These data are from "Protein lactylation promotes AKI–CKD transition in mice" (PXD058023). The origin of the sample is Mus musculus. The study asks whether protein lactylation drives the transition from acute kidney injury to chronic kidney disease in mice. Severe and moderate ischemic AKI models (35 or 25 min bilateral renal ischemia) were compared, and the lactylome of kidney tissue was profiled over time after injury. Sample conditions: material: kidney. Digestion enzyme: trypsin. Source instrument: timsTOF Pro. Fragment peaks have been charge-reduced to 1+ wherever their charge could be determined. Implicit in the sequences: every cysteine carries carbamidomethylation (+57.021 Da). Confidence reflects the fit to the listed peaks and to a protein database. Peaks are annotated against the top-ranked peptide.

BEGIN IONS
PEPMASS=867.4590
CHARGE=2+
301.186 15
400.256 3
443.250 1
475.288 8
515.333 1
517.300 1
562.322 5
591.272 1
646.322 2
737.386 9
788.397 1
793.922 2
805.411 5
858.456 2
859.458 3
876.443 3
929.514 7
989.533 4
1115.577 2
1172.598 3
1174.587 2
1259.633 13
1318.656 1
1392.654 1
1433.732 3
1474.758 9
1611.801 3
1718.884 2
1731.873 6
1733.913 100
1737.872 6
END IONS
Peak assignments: {"301.186": "y3 +PGK", "400.256": "y4 +V", "646.322": "y6 +DM", "929.514": "y9 +AIV", "1115.577": "y11 +DA", "1172.598": "y12 +G", "1259.633": "y13 +S", "737.386": "y14 2+ +K[hydroxyisobutyryl]", "793.922": "y15 2+ +L", "475.288": "b3 +FLK[hydroxyisobutyryl]", "562.322": "b4 +S", "805.411": "b7 +GDA", "876.443": "b8 +A", "989.533": "b9 +I", "1433.732": "b13", "788.397": "b7-NH3", "858.456": "prec-H2O 2+", "1733.913": "prec"}
Matches:
- FLK[hydroxyisobutyryl]SGDAAIVDMVPGK (0.90)
Modifications: hydroxyisobutyrylation on K3 | Monoisotopic mass: 1732.9070 Da | Mass error: -2.0 ppm | Matched intensity: 83% | Backbone bonds with an ion: 11 of 15 | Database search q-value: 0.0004 | Protein match: Elongation factor 1-alpha 1 (Eef1a1, P10126) | Taxon: Mus musculus | Neutral mass: 1732.903 Da | Residues whose order the peaks leave open: D6-A7, D11-M12, P14-K16